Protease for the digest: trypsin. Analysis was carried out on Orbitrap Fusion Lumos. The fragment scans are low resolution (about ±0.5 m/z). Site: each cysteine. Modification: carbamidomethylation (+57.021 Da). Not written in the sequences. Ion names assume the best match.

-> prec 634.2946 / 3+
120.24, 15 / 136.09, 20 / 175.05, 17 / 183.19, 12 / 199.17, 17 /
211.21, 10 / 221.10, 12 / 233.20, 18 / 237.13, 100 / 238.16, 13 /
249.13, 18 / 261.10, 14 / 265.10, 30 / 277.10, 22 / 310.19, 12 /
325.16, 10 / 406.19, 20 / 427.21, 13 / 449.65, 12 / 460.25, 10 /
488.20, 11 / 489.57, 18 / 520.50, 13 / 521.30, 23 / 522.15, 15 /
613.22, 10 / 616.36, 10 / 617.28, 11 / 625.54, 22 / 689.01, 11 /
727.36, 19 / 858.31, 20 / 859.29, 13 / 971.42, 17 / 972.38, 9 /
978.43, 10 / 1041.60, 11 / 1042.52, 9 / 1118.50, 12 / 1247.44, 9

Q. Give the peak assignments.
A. 175.05 (y1 +R); 427.21 (y3 +HD); 613.22 (y4 +W); 727.36 (y5 +N); 858.31 (y6 +M); 971.42 (y7 +L); 1118.50 (y8 +F); 1247.44 (y9 +E); 689.01 (y10++ +E); 265.10 (b2 +TY); 237.13 (a2); 136.09 (immonium Y); 859.29 (y6 13C); 972.38 (y7 13C)

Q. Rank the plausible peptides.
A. TYLFEEFLMNWHDR
Match confidence: firm, 99%

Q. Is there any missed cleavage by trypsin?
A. No, none.

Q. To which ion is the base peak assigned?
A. You are looking at a2 at m/z 237.13, which corresponds to the first 2 residues (TY), charge 1+, minus CO.